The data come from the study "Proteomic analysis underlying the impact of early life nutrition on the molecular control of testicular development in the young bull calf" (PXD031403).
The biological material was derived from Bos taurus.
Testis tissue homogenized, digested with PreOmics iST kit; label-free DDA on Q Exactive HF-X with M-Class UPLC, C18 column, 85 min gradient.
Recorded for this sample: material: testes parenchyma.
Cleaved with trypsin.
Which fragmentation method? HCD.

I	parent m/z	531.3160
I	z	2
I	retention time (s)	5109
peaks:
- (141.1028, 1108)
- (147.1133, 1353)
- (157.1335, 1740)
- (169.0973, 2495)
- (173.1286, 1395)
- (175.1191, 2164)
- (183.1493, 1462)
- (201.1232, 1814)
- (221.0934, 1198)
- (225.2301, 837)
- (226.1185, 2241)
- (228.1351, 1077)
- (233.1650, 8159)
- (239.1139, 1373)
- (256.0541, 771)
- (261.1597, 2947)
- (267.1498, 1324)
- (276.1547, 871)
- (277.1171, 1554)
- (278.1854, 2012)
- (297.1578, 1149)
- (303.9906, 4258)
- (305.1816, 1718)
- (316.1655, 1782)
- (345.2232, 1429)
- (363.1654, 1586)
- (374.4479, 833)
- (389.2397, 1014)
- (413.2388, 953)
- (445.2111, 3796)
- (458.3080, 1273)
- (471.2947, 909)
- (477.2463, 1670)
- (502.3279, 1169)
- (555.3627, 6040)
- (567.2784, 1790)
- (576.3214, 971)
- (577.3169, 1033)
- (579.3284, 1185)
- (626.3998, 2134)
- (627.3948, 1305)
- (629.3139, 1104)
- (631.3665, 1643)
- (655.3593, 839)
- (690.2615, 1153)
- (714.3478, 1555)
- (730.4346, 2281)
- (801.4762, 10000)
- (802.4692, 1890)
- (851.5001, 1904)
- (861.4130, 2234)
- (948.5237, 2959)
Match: IFAVEILEK [0.99]
PTMs: none | Monoisotopic mass: 1060.6168 Da | Precursor error: +0.6 ppm | Matched intensity: 29% | Bond coverage: 7 of 8 | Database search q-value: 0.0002 | Taxon: Bos taurus | Precursor neutral mass: 1060.617 Da
Interpreted peaks:
ion	m/z
y1	147.11
a2	233.17
b2	261.16
y2	276.15
y3	389.24
int AVEI	413.24
y4	502.33
y5	631.37
y6	730.43
y7	801.48